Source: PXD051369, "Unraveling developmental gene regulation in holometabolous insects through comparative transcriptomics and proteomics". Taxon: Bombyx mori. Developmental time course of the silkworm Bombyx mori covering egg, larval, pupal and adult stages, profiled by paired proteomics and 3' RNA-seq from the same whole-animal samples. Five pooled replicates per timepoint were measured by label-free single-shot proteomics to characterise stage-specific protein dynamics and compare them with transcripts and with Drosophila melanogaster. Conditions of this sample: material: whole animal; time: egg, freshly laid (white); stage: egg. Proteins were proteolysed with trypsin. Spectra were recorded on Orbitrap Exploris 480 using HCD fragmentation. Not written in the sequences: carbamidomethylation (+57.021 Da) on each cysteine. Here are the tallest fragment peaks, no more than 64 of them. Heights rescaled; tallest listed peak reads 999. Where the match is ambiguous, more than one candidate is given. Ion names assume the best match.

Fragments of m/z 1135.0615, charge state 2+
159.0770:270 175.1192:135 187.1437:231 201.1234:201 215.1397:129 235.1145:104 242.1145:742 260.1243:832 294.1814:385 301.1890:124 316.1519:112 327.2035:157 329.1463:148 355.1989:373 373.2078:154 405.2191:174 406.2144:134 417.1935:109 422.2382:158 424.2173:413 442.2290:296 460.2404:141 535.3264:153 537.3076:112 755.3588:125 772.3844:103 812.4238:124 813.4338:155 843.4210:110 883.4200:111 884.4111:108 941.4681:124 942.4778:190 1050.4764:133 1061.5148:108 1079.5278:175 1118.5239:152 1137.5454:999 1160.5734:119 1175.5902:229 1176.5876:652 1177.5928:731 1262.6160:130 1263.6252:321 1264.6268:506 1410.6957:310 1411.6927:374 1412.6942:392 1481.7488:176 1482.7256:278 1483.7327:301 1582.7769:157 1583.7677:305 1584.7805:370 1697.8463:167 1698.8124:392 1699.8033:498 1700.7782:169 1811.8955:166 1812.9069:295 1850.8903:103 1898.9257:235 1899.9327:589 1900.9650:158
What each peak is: {"294.18": "y2 +FK", "422.24": "y3 +Q", "535.33": "y4 +L", "812.42": "y6 +NY", "941.47": "y7 +E", "1175.59": "y9 +PH", "1262.62": "y10 +S", "159.08": "b2 +SA", "260.12": "b3 +T", "373.21": "b4 +I", "460.24": "b5 +S", "405.22": "y3-NH3", "1061.51": "y8-NH3", "242.11": "b3-H2O", "355.20": "b4-H2O", "442.23": "b5-H2O", "316.15": "int. SLD"}
Hits:
* SATISLDTAFSPHENYLQFK: secure
Molecular formula: C103H153N25O33
Mass error: +1.0 ppm
Explained intensity: 27%
Observed mass: 2268.108 Da